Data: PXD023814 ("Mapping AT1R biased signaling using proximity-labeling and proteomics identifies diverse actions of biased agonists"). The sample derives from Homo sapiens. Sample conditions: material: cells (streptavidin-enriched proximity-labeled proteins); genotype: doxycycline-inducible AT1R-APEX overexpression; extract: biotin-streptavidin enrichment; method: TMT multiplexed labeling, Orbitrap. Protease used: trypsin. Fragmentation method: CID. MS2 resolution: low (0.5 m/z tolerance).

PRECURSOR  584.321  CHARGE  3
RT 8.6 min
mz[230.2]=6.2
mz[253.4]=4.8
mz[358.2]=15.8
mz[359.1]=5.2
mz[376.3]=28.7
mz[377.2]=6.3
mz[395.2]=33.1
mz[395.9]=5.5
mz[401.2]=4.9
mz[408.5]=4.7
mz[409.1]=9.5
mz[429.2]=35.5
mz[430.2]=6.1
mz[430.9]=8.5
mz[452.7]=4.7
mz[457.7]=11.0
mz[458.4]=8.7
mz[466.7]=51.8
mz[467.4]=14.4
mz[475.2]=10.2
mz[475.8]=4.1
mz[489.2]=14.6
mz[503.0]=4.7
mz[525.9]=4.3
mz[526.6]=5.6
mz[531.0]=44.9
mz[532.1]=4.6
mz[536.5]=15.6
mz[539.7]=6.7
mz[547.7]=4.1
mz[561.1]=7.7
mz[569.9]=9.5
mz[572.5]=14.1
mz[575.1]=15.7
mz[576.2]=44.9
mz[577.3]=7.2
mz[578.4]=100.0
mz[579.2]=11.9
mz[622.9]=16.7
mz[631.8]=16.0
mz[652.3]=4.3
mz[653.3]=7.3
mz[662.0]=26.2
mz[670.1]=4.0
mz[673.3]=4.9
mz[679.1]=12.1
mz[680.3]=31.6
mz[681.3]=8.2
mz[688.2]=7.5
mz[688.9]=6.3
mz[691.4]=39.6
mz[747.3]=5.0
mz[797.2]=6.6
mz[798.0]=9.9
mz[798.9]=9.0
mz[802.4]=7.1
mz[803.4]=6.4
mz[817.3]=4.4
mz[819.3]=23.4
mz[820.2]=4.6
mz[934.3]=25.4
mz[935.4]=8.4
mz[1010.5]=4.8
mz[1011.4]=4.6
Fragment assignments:
358.2,b1 or y1-H2O
376.3,y1
377.2,y1 iso1
401.2,a2
409.1,b6^2 or y9^3
429.2,b2
430.2,b2 iso1
457.7,b7-H2O^2
466.7,b7^2
489.2,y2
531.0,b8^2
536.5,y7^2
576.2,y3
577.3,y3 iso1
578.4,precursor-H2O^3
622.9,b10-H2O^2
631.8,b10^2
662.0,y10^2
673.3,y4-H2O
679.1,b11-H2O^2
680.3,b5
681.3,b5 iso1
691.4,y4
802.4,y5-NH3
817.3,b6
819.3,y5
820.2,y5 iso1
934.3,y6
935.4,y6 iso1
Possible identities:
- [TMT6plex]-QAPPGHDQDSLK[TMT6plex]: very strong
Modified residues: a TMT 6/10/11-plex tag on the N-terminus and a TMT 6/10/11-plex tag on K12 | Molecular formula: C70[13C]8H125N19[15N]2O24 | Theoretical neutral mass: 1749.9415 Da | Backbone bonds with an ion: 8 of 11 | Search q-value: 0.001